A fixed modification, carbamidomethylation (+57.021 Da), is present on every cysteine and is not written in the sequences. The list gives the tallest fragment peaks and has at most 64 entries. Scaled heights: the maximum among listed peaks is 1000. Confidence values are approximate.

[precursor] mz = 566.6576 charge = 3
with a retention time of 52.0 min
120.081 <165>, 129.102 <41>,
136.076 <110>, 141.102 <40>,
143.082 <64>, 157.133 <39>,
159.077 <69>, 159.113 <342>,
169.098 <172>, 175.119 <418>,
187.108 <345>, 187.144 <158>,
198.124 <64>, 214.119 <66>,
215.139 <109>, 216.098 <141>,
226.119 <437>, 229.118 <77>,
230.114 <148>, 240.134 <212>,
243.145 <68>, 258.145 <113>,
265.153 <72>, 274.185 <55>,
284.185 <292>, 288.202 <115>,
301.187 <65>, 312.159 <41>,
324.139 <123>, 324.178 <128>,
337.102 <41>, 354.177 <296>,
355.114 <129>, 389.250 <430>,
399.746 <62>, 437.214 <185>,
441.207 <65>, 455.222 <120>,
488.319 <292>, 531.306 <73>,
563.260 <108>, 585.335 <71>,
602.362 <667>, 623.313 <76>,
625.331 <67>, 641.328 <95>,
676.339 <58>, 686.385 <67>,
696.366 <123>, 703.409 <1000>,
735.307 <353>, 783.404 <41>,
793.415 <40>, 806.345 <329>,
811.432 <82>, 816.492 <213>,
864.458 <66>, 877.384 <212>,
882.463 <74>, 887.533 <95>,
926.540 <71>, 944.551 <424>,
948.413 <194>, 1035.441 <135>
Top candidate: VSPQQTLGALTNVTLR
Reliability: toss-up, 50%
Other candidates: VSPQQTIGALTNVTLR, toss-up, 50%
The I/L forms fit the peaks equally well.
Precursor neutral mass: 1696.951 Da
Ion assignments, assuming the first: 159.11 is a2, 169.10 is b2-H2O, 175.12 is y1, 187.11 is b2, 187.14 is int(TL-CO), 198.12 is int(PQ-CO), 214.12 is int(NV), 215.14 is int(TL), 216.10 is int(TN), 226.12 is int(PQ), 230.11 is int(QT), 288.20 is y2, 354.18 is int(PQQ), 389.25 is y3, 399.75 is y7-H2O^2, 441.21 is int(SPQQ), 455.22 is int(PQQT), 488.32 is y4, 585.34 is y5-NH3, 602.36 is y5, 623.31 is b6-H2O, 625.33 is int(PQQTLG), 641.33 is b6, 686.39 is y6-NH3, 703.41 is y6, 793.42 is b8-H2O, 811.43 is b8, 816.49 is y7, 864.46 is b9-H2O, 882.46 is b9, 887.53 is y8, 926.54 is y9-H2O, 944.55 is y9

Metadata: Species sampled: Myxococcus xanthus DK 1622. Experimental condition: strain: DK1622 derivative. Proteins were digested with trypsin. Instrument used: Q Exactive.